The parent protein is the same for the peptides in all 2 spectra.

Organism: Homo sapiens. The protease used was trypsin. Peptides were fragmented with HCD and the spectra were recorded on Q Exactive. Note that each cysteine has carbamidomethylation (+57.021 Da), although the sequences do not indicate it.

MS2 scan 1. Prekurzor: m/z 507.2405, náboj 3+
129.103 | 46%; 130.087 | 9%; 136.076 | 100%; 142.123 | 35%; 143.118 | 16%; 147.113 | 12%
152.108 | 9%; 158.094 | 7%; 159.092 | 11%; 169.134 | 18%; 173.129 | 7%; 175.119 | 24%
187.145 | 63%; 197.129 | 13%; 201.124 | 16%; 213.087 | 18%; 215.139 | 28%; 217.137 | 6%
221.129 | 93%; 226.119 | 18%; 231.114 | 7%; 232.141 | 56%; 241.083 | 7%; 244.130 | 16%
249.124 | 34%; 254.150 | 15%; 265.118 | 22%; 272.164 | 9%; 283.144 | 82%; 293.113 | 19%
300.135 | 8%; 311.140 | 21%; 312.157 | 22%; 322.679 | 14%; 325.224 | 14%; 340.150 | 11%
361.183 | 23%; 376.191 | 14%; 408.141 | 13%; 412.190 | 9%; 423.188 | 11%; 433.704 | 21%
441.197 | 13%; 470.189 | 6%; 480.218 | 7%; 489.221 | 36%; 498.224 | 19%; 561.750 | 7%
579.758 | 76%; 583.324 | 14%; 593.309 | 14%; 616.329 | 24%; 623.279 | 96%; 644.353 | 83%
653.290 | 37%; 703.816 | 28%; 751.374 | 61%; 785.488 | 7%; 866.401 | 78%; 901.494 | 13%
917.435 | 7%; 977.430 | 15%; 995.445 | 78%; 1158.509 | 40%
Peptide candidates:
1) ITFYEDKN(deam)FQ(deam)GR (prob. 95%)
Interpreted peaks:
* 136.08 = immonium Y
* 158.09 = y1-NH3
* 175.12 = y1
* 187.15 = a2
* 197.13 = b2-H2O
* 215.14 = b2
* 221.13 = int(TF-CO)
* 231.11 = int(TF-H2O)
* 232.14 = y2
* 244.13 = int(DK)
* 249.12 = int(TF)
* 265.12 = int(YE-CO)
* 283.14 = int(FY-CO)
* 293.11 = int(YE)
* 311.14 = int(FY)
* 361.18 = y3
* 376.19 = y6(2+)
* 408.14 = int(YED)
* 412.19 = int(TFY)
* 433.70 = y7(2+)
* 489.22 = y8-H2O(2+)
* 498.22 = y8(2+)
* 579.76 = y9(2+)
* 623.28 = y5
* 653.29 = y10(2+)
* 703.82 = y11(2+)
* 751.37 = y6
* 866.40 = y7
* 977.43 = y8-H2O
* 995.45 = y8
* 1158.51 = y9

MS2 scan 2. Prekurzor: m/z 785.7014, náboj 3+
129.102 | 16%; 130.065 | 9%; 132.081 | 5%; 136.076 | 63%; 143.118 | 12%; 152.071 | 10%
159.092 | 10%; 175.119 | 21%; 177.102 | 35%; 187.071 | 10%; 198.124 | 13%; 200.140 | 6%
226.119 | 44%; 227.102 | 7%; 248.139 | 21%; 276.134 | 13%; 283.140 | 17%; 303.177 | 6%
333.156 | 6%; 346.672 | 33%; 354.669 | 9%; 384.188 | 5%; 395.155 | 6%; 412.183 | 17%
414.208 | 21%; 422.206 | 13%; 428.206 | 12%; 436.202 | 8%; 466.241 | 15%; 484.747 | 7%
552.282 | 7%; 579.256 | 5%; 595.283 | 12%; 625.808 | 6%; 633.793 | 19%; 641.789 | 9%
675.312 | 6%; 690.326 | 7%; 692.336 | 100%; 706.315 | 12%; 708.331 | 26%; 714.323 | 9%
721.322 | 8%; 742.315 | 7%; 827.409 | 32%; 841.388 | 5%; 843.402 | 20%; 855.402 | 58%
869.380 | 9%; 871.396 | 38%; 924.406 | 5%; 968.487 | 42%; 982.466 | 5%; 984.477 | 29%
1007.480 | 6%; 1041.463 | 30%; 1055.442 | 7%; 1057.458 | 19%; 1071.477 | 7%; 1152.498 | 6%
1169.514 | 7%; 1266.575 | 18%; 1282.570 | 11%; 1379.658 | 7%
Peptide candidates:
1) NFAGYM(ox)YILPQGEYPEYQR (prob. 99%)
Interpreted peaks:
* 136.08 = immonium Y
* 175.12 = y1
* 187.07 = int(GE)
* 198.12 = int(PQ-CO)
* 226.12 = int(PQ)
* 227.10 = int(PE)
* 276.13 = int(FAG)
* 283.14 = int(PQG)
* 303.18 = y2
* 333.16 = b3
* 346.67 = y5(2+)
* 412.18 = int(PQGE)
* 428.21 = y6(2+)
* 466.24 = y3
* 595.28 = y4
* 633.79 = y10(2+)
* 675.31 = y5-NH3
* 692.34 = y5
* 855.40 = y6
* 1041.46 = y8
* 1152.50 = y9-NH3
* 1169.51 = y9
* 1266.58 = y10
* 1379.66 = y11

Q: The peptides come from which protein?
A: Gamma-crystallin S (CRYGS, P22914).

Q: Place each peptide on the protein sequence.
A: ITFYEDKNFQGR (8-19), NFAGYMYILPQGEYPEYQR (54-72).

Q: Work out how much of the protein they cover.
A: 17% coverage, from 31 of 178 residues.